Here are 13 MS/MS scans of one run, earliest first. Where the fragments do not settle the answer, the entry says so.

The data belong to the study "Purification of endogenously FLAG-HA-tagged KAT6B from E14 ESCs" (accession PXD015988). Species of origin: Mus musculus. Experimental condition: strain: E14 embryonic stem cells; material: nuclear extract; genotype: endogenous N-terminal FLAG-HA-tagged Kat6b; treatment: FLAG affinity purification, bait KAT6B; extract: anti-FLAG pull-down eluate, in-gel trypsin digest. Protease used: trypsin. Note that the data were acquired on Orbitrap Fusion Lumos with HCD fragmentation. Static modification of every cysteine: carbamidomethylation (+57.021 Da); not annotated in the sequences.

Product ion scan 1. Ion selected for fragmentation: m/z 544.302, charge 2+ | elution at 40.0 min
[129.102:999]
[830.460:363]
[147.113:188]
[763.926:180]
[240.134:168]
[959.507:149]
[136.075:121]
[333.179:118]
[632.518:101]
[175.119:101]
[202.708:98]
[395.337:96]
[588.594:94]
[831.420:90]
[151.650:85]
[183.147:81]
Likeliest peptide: KEIAAELGEK
Probability correct: 90%
Matched peaks:
[129.102:999] y1-H2O
[830.460:363] y8
[147.113:188] y1
[763.926:180] n/a
[240.134:168] b2-H2O
[959.507:149] y9
[136.075:121] n/a
[333.179:118] y3
[632.518:101] n/a
[175.119:101] n/a
[202.708:98] n/a
[395.337:96] n/a
[588.594:94] n/a
[831.420:90] n/a
[151.650:85] n/a
[183.147:81] n/a

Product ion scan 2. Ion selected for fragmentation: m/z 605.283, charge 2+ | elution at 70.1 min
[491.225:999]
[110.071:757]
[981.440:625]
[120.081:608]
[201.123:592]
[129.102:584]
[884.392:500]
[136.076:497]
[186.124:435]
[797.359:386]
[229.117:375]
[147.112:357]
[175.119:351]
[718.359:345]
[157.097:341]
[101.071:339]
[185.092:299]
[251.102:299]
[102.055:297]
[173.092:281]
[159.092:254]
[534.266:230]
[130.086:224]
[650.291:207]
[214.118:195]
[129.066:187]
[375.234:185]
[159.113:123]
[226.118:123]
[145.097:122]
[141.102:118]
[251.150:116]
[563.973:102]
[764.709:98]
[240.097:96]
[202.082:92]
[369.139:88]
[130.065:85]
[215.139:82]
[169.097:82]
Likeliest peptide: VEPSFCDSLR
Probability correct: 99%
Matched peaks:
[491.225:999] y8^2
[110.071:757] n/a
[981.440:625] y8
[120.081:608] F immonium
[201.123:592] a2
[129.102:584] n/a
[884.392:500] y7
[136.076:497] n/a
[186.124:435] n/a
[797.359:386] y6
[229.117:375] b2
[147.112:357] n/a
[175.119:351] y1
[718.359:345] n/a
[157.097:341] n/a
[101.071:339] n/a
[185.092:299] n/a
[251.102:299] n/a
[102.055:297] E immonium
[173.092:281] n/a
[159.092:254] n/a
[534.266:230] n/a
[130.086:224] n/a
[650.291:207] y5
[214.118:195] n/a
[129.066:187] n/a
[375.234:185] y3
[159.113:123] n/a
[226.118:123] n/a
[145.097:122] n/a
[141.102:118] n/a
[251.150:116] n/a
[563.973:102] n/a
[764.709:98] n/a
[240.097:96] n/a
[202.082:92] n/a
[369.139:88] n/a
[130.065:85] n/a
[215.139:82] n/a
[169.097:82] n/a

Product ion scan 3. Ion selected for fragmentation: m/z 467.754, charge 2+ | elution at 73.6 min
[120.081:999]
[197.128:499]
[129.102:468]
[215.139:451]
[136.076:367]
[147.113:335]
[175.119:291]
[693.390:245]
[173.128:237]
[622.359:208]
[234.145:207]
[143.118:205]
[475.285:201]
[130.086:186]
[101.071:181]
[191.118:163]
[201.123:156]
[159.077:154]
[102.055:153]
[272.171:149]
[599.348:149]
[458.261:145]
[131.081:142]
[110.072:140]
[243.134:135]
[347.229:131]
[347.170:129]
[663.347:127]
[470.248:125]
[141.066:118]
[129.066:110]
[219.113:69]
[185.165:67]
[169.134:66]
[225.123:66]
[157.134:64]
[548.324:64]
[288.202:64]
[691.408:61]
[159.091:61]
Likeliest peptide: ASLDLM[Oxidation]IR
Probability correct: 90%
Matched peaks:
[120.081:999] n/a
[197.128:499] n/a
[129.102:468] n/a
[215.139:451] n/a
[136.076:367] n/a
[147.113:335] n/a
[175.119:291] y1
[693.390:245] n/a
[173.128:237] n/a
[622.359:208] n/a
[234.145:207] n/a
[143.118:205] n/a
[475.285:201] n/a
[130.086:186] n/a
[101.071:181] n/a
[191.118:163] n/a
[201.123:156] n/a
[159.077:154] b2
[102.055:153] n/a
[272.171:149] n/a
[599.348:149] y5-CH4SO
[458.261:145] n/a
[131.081:142] a2
[110.072:140] n/a
[243.134:135] n/a
[347.229:131] n/a
[347.170:129] n/a
[663.347:127] y5
[470.248:125] n/a
[141.066:118] b2-H2O
[129.066:110] n/a
[219.113:69] n/a
[185.165:67] n/a
[169.134:66] n/a
[225.123:66] n/a
[157.134:64] n/a
[548.324:64] y4
[288.202:64] y2
[691.408:61] n/a
[159.091:61] n/a

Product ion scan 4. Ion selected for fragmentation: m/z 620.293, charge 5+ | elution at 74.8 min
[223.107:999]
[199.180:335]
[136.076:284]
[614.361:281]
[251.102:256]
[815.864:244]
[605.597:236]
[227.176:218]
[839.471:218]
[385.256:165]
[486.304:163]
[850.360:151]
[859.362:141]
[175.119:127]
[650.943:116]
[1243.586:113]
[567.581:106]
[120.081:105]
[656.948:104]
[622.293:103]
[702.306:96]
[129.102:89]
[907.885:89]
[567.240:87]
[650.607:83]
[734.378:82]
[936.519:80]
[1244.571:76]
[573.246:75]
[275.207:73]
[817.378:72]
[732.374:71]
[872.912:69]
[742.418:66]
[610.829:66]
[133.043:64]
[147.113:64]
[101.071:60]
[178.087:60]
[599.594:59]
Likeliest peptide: SYSGIEYHLYHYDHDSPPPPQQTPLR
Probability correct: 90%
Matched peaks:
[223.107:999] a2
[199.180:335] n/a
[136.076:284] Y immonium
[614.361:281] y5
[251.102:256] b2
[815.864:244] n/a
[605.597:236] n/a
[227.176:218] n/a
[839.471:218] y7
[385.256:165] y3
[486.304:163] y4
[850.360:151] n/a
[859.362:141] n/a
[175.119:127] y1
[650.943:116] n/a
[1243.586:113] n/a
[567.581:106] n/a
[120.081:105] n/a
[656.948:104] n/a
[622.293:103] n/a
[702.306:96] n/a
[129.102:89] n/a
[907.885:89] n/a
[567.240:87] n/a
[650.607:83] n/a
[734.378:82] n/a
[936.519:80] y8
[1244.571:76] n/a
[573.246:75] n/a
[275.207:73] n/a
[817.378:72] n/a
[732.374:71] n/a
[872.912:69] n/a
[742.418:66] y6
[610.829:66] n/a
[133.043:64] n/a
[147.113:64] n/a
[101.071:60] Q immonium
[178.087:60] n/a
[599.594:59] n/a

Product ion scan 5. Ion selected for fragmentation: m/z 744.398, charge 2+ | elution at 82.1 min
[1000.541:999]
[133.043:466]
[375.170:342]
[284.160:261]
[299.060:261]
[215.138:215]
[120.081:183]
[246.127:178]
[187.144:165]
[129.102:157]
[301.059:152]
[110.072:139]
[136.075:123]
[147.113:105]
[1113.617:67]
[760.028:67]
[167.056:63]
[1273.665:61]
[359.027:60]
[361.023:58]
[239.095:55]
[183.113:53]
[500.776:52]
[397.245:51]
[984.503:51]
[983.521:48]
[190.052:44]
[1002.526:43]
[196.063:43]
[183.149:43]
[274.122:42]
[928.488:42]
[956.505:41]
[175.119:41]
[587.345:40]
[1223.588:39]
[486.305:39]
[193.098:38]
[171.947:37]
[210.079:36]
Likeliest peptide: TLCIPTNTTPTLR
Probability correct: 99%
Matched peaks:
[1000.541:999] y9
[133.043:466] C(cam) immonium
[375.170:342] b3
[284.160:261] n/a
[299.060:261] n/a
[215.138:215] b2
[120.081:183] n/a
[246.127:178] internal LC-CO
[187.144:165] a2
[129.102:157] n/a
[301.059:152] n/a
[110.072:139] n/a
[136.075:123] n/a
[147.113:105] n/a
[1113.617:67] y10
[760.028:67] n/a
[167.056:63] n/a
[1273.665:61] y11
[359.027:60] n/a
[361.023:58] n/a
[239.095:55] n/a
[183.113:53] n/a
[500.776:52] y9^2
[397.245:51] n/a
[984.503:51] n/a
[983.521:48] y9-NH3
[190.052:44] n/a
[1002.526:43] n/a
[196.063:43] n/a
[183.149:43] n/a
[274.122:42] internal LC
[928.488:42] n/a
[956.505:41] n/a
[175.119:41] y1
[587.345:40] y5
[1223.588:39] n/a
[486.305:39] y4
[193.098:38] n/a
[171.947:37] n/a
[210.079:36] n/a

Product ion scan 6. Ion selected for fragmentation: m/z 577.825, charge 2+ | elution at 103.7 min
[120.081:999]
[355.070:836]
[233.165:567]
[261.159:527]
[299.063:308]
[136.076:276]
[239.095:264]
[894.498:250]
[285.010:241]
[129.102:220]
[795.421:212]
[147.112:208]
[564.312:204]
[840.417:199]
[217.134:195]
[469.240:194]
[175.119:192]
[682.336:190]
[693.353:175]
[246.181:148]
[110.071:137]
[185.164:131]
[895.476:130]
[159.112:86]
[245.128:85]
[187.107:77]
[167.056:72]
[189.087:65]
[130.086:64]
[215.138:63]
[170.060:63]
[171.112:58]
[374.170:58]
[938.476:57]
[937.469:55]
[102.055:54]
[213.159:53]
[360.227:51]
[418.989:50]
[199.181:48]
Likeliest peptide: FLVLFSSDVK
Probability correct: 99%
Matched peaks:
[120.081:999] F immonium
[355.070:836] n/a
[233.165:567] a2
[261.159:527] b2
[299.063:308] n/a
[136.076:276] n/a
[239.095:264] n/a
[894.498:250] y8
[285.010:241] n/a
[129.102:220] y1-H2O
[795.421:212] y7
[147.112:208] y1
[564.312:204] n/a
[840.417:199] n/a
[217.134:195] n/a
[469.240:194] n/a
[175.119:192] n/a
[682.336:190] y6
[693.353:175] n/a
[246.181:148] y2
[110.071:137] n/a
[185.164:131] internal LV-CO
[895.476:130] n/a
[159.112:86] n/a
[245.128:85] n/a
[187.107:77] n/a
[167.056:72] n/a
[189.087:65] n/a
[130.086:64] y1-NH3
[215.138:63] n/a
[170.060:63] n/a
[171.112:58] n/a
[374.170:58] n/a
[938.476:57] n/a
[937.469:55] n/a
[102.055:54] n/a
[213.159:53] internal LV
[360.227:51] b3
[418.989:50] n/a
[199.181:48] n/a

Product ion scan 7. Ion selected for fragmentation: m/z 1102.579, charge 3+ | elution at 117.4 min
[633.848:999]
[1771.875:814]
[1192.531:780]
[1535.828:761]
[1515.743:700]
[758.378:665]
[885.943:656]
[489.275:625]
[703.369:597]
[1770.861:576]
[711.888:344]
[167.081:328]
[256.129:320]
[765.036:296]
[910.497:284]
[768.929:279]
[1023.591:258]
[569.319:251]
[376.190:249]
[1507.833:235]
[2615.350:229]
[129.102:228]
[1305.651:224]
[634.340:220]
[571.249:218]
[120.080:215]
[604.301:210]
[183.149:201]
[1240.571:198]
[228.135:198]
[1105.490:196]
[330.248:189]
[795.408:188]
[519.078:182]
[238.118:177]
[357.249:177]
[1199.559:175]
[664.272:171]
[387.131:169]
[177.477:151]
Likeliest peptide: RPLSASLGQLNEVGLPSAPILSDESAVDLSNR
Probability correct: 90%
Matched peaks:
[633.848:999] b12^2
[1771.875:814] y17 isotope
[1192.531:780] y11
[1535.828:761] b15
[1515.743:700] y14
[758.378:665] y14^2
[885.943:656] y17^2
[489.275:625] y4
[703.369:597] y6
[1770.861:576] y17
[711.888:344] b14^2
[167.081:328] n/a
[256.129:320] internal PSA
[765.036:296] n/a
[910.497:284] b9
[768.929:279] n/a
[1023.591:258] b10
[569.319:251] b11^2
[376.190:249] y3
[1507.833:235] n/a
[2615.350:229] n/a
[129.102:228] n/a
[1305.651:224] y12
[634.340:220] n/a
[571.249:218] n/a
[120.080:215] n/a
[604.301:210] y5
[183.149:201] n/a
[1240.571:198] n/a
[228.135:198] internal LN
[1105.490:196] y10
[330.248:189] n/a
[795.408:188] n/a
[519.078:182] n/a
[238.118:177] internal PSA-H2O
[357.249:177] n/a
[1199.559:175] n/a
[664.272:171] n/a
[387.131:169] n/a
[177.477:151] n/a

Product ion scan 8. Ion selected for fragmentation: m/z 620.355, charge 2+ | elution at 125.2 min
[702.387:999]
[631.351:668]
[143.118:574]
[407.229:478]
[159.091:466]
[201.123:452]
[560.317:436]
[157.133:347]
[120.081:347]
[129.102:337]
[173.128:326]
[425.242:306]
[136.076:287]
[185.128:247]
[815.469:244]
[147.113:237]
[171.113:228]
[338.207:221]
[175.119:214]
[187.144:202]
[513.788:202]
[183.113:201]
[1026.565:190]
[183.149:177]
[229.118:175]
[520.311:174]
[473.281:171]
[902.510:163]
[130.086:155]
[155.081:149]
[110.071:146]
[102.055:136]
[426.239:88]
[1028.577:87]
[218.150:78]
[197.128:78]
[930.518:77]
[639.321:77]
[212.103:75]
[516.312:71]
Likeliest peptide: [Gln->pyro-Glu]-QLLSLAASGLQR
Probability correct: 99%
Matched peaks:
[702.387:999] y7
[631.351:668] y6
[143.118:574] internal GL-CO
[407.229:478] b4-H2O
[159.091:466] n/a
[201.123:452] internal LS
[560.317:436] y5
[157.133:347] internal LA-CO
[120.081:347] n/a
[129.102:337] n/a
[173.128:326] internal LS-CO
[425.242:306] b4
[136.076:287] n/a
[185.128:247] internal LA
[815.469:244] y8
[147.113:237] n/a
[171.113:228] internal GL
[338.207:221] b3
[175.119:214] y1
[187.144:202] n/a
[513.788:202] n/a
[183.113:201] internal LS-H2O
[1026.565:190] n/a
[183.149:177] n/a
[229.118:175] n/a
[520.311:174] b5-H2O
[473.281:171] y4
[902.510:163] y9
[130.086:155] n/a
[155.081:149] n/a
[110.071:146] n/a
[102.055:136] n/a
[426.239:88] n/a
[1028.577:87] n/a
[218.150:78] n/a
[197.128:78] a2
[930.518:77] n/a
[639.321:77] n/a
[212.103:75] n/a
[516.312:71] n/a

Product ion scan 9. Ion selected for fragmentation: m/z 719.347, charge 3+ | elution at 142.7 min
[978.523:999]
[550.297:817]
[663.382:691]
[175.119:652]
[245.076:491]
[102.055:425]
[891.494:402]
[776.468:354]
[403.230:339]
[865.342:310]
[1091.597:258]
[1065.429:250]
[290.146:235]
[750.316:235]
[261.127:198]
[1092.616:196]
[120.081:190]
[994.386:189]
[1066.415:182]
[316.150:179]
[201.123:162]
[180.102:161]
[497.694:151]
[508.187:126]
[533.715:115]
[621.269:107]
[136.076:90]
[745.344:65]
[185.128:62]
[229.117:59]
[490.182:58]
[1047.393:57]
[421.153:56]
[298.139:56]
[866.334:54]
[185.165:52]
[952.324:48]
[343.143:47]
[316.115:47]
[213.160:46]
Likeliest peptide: IM[Oxidation]CSLEDEALSDLLFLDR
Probability correct: 99%
Matched peaks:
[978.523:999] y8
[550.297:817] y4
[663.382:691] y5
[175.119:652] y1
[245.076:491] internal ED
[102.055:425] E immonium
[891.494:402] y7
[776.468:354] y6
[403.230:339] y3
[865.342:310] b7
[1091.597:258] n/a
[1065.429:250] b9
[290.146:235] y2
[750.316:235] b6
[261.127:198] b2
[1092.616:196] n/a
[120.081:190] F immonium
[994.386:189] b8
[1066.415:182] n/a
[316.150:179] internal LSD
[201.123:162] internal SL
[180.102:161] n/a
[497.694:151] n/a
[508.187:126] b4
[533.715:115] n/a
[621.269:107] b5
[136.076:90] n/a
[745.344:65] n/a
[185.128:62] internal AL
[229.117:59] internal DL
[490.182:58] b4-H2O
[1047.393:57] n/a
[421.153:56] b3
[298.139:56] internal LSD-H2O
[866.334:54] n/a
[185.165:52] n/a
[952.324:48] n/a
[343.143:47] n/a
[316.115:47] internal DEA
[213.160:46] n/a

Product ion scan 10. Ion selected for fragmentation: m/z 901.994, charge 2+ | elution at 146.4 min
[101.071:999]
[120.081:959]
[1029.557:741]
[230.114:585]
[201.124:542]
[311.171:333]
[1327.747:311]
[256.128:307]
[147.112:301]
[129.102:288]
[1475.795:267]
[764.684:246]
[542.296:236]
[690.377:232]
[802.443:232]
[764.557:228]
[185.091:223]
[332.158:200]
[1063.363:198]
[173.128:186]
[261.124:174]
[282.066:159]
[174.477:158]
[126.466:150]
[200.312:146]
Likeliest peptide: VTQFGLQLNFLTFFK
Probability correct: 90%
Matched peaks:
[101.071:999] Q immonium
[120.081:959] F immonium
[1029.557:741] y8
[230.114:585] internal TQ
[201.124:542] b2
[311.171:333] b3-H2O
[1327.747:311] y11
[256.128:307] n/a
[147.112:301] y1
[129.102:288] y1-H2O
[1475.795:267] n/a
[764.684:246] n/a
[542.296:236] y4
[690.377:232] n/a
[802.443:232] y6
[764.557:228] n/a
[185.091:223] n/a
[332.158:200] n/a
[1063.363:198] n/a
[173.128:186] a2
[261.124:174] n/a
[282.066:159] n/a
[174.477:158] n/a
[126.466:150] n/a
[200.312:146] n/a

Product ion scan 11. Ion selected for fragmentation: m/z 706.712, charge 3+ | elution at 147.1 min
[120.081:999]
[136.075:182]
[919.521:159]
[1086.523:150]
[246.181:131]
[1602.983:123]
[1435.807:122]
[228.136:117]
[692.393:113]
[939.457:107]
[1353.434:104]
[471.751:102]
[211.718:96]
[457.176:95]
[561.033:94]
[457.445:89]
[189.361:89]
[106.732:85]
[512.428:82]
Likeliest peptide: GPPTNVEPFFINLALFDVK
Probability correct: 90%
Matched peaks:
[120.081:999] F immonium
[136.075:182] n/a
[919.521:159] y8
[1086.523:150] b10
[246.181:131] y2
[1602.983:123] n/a
[1435.807:122] n/a
[228.136:117] internal IN
[692.393:113] y6
[939.457:107] b9
[1353.434:104] n/a
[471.751:102] n/a
[211.718:96] n/a
[457.176:95] n/a
[561.033:94] n/a
[457.445:89] n/a
[189.361:89] n/a
[106.732:85] n/a
[512.428:82] n/a

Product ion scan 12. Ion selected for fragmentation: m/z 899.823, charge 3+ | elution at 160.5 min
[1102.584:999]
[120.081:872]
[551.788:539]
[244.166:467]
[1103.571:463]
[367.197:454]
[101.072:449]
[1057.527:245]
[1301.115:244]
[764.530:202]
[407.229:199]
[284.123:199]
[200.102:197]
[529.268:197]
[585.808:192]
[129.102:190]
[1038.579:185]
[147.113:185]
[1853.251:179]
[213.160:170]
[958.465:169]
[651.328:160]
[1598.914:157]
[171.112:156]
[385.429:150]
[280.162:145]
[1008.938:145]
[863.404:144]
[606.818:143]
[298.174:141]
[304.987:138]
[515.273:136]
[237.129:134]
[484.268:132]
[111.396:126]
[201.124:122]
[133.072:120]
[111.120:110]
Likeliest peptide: VLQGVNSEMVLAQLLPM[Oxidation]VEQLLEK
Probability correct: 60%
Matched peaks:
[1102.584:999] y9
[120.081:872] n/a
[551.788:539] y9^2
[244.166:467] n/a
[1103.571:463] n/a
[367.197:454] n/a
[101.072:449] Q immonium
[1057.527:245] b10
[1301.115:244] n/a
[764.530:202] n/a
[407.229:199] n/a
[284.123:199] n/a
[200.102:197] n/a
[529.268:197] n/a
[585.808:192] n/a
[129.102:190] y1-H2O
[1038.579:185] y9-CH4SO
[147.113:185] y1
[1853.251:179] n/a
[213.160:170] b2
[958.465:169] b9
[651.328:160] n/a
[1598.914:157] n/a
[171.112:156] n/a
[385.429:150] n/a
[280.162:145] n/a
[1008.938:145] n/a
[863.404:144] n/a
[606.818:143] n/a
[298.174:141] n/a
[304.987:138] n/a
[515.273:136] n/a
[237.129:134] n/a
[484.268:132] n/a
[111.396:126] n/a
[201.124:122] n/a
[133.072:120] n/a
[111.120:110] n/a

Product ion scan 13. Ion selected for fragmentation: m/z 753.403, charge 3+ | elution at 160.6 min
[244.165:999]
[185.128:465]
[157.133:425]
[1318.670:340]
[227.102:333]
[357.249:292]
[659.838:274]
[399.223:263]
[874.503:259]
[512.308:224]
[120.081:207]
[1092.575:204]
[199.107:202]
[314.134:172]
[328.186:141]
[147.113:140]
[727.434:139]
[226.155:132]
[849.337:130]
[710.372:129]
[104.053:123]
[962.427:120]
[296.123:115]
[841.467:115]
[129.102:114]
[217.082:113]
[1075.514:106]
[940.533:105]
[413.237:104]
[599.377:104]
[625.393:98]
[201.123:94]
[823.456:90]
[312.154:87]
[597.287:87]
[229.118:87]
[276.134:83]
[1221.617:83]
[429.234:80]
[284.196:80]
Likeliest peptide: ALVDILSEVPESMFQEILPK
Probability correct: 99%
Matched peaks:
[244.165:999] y2
[185.128:465] b2
[157.133:425] a2
[1318.670:340] y11
[227.102:333] internal PE
[357.249:292] y3
[659.838:274] y11^2
[399.223:263] b4
[874.503:259] y7
[512.308:224] b5
[120.081:207] F immonium
[1092.575:204] y9
[199.107:202] internal PE-CO
[314.134:172] internal PES
[328.186:141] internal LVD
[147.113:140] y1
[727.434:139] y6
[226.155:132] y2-H2O
[849.337:130] n/a
[710.372:129] n/a
[104.053:123] M immonium
[962.427:120] n/a
[296.123:115] internal PES-H2O
[841.467:115] b8
[129.102:114] y1-H2O
[217.082:113] internal SE
[1075.514:106] n/a
[940.533:105] b9
[413.237:104] n/a
[599.377:104] y5
[625.393:98] b6
[201.123:94] internal LS
[823.456:90] b8-H2O
[312.154:87] n/a
[597.287:87] n/a
[229.118:87] internal DI
[276.134:83] internal FQ
[1221.617:83] y10
[429.234:80] internal DILS
[284.196:80] b3